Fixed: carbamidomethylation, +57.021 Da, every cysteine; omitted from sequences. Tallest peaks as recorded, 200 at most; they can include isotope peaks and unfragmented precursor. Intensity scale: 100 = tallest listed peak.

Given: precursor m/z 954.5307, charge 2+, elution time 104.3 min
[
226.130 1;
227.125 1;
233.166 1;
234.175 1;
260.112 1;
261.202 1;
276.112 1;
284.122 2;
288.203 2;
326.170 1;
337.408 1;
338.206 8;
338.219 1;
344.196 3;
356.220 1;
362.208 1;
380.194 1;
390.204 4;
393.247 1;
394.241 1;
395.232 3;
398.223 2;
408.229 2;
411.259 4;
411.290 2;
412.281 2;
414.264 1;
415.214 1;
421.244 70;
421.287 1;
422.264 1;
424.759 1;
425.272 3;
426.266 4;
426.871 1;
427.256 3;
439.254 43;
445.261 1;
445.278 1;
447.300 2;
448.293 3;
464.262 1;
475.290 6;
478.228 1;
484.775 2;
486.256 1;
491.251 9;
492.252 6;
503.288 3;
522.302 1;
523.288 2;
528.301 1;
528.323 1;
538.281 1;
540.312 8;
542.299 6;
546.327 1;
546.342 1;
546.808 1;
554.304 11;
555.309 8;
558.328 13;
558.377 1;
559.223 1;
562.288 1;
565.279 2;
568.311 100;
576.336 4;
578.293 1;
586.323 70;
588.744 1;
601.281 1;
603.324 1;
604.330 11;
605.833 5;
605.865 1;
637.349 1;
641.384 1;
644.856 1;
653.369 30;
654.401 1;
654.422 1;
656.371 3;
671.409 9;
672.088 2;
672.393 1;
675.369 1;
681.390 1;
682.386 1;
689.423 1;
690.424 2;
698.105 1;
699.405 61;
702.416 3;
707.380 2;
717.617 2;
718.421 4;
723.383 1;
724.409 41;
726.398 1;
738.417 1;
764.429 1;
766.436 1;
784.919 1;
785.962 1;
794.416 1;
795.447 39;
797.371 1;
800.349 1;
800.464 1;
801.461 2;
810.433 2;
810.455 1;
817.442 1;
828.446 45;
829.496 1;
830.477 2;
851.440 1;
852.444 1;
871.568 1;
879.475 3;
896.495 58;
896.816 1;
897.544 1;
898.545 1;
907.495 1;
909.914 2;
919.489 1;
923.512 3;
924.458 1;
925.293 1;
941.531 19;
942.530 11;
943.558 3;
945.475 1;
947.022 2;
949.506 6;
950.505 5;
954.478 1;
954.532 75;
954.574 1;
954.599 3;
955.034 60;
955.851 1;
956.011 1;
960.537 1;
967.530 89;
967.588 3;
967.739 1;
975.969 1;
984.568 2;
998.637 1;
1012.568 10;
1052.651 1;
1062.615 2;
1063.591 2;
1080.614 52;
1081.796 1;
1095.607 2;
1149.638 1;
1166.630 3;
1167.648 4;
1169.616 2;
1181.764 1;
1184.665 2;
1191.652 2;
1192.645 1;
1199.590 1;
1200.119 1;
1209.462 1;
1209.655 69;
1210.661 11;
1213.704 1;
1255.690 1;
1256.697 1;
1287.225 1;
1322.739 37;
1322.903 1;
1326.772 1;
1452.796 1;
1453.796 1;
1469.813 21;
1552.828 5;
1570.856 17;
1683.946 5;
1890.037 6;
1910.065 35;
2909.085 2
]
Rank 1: [Gln->pyro-Glu]-QILTFIEIATAAVEHIR
Conf.: 99%
Alternative assignments: none
Molecular formula: C88H142N22O25
Explained intensity: 81%
Bonds covered: 13 of 16
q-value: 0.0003
Observed mass: 1907.047 Da
Order not fixed by the main ion series: Q1-I2, E14-H15, I16-R17
Ions assigned: b5-H2O = 568.31, y9 = 967.53, precursor 2+ = 954.53, b5 = 586.32, b4-H2O = 421.24, y11 = 1209.66, b6 = 699.41, precursor 2+ 13C = 955.03, y8 = 896.50, y10 = 1080.61, b7 = 828.45, b4 = 439.25, y6 = 724.41, y7 = 795.45, y12 = 1322.74, y5 = 653.37, y13 = 1469.81, b8 = 941.53, y14 = 1570.86, a5 = 558.33, y11 13C = 1210.66, b8 13C = 942.53, y4 = 554.30, b9 = 1012.57, internal TFIE = 491.25, a6 = 671.41, b3 = 338.21, y4 13C = 555.31, internal ILTF = 475.29, internal TFIE 13C = 492.25, y15 = 1683.95, internal FIE = 390.20, a4 = 411.26, internal FIEI = 503.29, internal IEIA = 427.26, y8-NH3 = 879.48, internal LTF-H2O = 344.20, b7-H2O = 810.43, y6-NH3 = 707.38, y11-H2O = 1191.65, y10-NH3 = 1063.59, b10-H2O = 1095.61, y2 = 288.20, a9 = 984.57, b11 = 1184.67, internal EHI = 380.19, b6-H2O = 681.39, b12 = 1255.69, internal LTF = 362.21, b12 13C = 1256.70, internal IEI = 356.22, y13-H2O 2+ = 726.40

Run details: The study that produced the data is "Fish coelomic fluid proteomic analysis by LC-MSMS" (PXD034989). The peptides come from proteins digested with trypsin. The mass spectrometer used for acquisition was timsTOF Pro.